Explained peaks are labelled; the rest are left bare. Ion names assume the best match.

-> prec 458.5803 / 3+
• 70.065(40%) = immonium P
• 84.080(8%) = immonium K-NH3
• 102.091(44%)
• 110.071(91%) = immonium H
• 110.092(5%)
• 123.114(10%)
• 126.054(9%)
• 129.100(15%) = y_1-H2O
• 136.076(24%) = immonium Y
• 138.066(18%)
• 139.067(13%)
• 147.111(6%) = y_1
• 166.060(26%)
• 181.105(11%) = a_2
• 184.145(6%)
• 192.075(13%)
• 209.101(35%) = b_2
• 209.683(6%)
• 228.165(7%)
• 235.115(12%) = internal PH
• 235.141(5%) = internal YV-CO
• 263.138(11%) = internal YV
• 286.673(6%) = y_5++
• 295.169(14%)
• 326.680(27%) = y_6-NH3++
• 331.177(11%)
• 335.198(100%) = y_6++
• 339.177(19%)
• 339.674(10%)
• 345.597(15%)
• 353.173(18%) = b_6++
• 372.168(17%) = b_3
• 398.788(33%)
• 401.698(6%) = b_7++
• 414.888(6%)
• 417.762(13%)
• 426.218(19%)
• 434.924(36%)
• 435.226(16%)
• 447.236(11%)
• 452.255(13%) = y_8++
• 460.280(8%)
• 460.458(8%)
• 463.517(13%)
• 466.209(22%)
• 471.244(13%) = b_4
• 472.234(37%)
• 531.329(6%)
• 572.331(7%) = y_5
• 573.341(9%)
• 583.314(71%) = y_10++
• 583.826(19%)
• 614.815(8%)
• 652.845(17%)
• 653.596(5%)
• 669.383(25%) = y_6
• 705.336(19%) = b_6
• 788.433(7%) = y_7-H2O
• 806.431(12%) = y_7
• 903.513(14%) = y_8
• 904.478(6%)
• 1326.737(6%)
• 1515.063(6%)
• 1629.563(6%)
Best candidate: AHYVPHPPINTK (99%)
Elemental formula: C64H96N18O16
Monoisotopic mass: 1372.7252 Da
Mass error: -4.4 ppm
Cleavages seen: 7 of 11
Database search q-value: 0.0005
Protein: Stabilizer of axonemal microtubules 1 (SAXO1, A0A5F5PLW0)
Location: 379-390
Order not shown by the fragments: A1-H2, P8-T11

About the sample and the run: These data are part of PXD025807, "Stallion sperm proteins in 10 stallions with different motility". This one is from Equus caballus. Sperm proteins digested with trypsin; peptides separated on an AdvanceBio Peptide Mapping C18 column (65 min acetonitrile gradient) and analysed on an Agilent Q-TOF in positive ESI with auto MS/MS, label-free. Sample details: material: spermatozoa; method: reversed-phase UHPLC, positive ESI, Q-TOF, auto MS/MS, label-free. The proteins underwent trypsin digestion. The fragmentation method was CID.